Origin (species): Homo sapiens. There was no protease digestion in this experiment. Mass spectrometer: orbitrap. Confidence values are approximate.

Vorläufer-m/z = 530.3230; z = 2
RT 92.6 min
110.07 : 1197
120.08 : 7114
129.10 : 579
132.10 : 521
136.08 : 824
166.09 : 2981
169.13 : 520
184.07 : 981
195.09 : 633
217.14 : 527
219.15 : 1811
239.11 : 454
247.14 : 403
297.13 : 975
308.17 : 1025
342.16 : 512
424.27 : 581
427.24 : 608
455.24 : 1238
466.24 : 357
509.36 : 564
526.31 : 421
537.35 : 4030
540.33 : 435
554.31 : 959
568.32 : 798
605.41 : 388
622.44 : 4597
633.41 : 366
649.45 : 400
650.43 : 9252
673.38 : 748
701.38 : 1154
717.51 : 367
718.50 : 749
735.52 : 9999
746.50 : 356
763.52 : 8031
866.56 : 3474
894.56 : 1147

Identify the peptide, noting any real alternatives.
RPAVLLLMF
How sure: firm, 99%

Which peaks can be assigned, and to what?
120.08 -> Imm-F | 166.09 -> y1 | 297.13 -> y2 | 308.17 -> b3-17 | 424.27 -> b4 | 509.36 -> a5 | 537.35 -> b5 | 622.44 -> a6 | 633.41 -> b6-17 | 650.43 -> b6 | 735.52 -> a7 | 746.50 -> b7-17 | 763.52 -> b7 | 866.56 -> a8 | 894.56 -> b8

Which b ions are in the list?
b4, b5, b6, b7 and b8.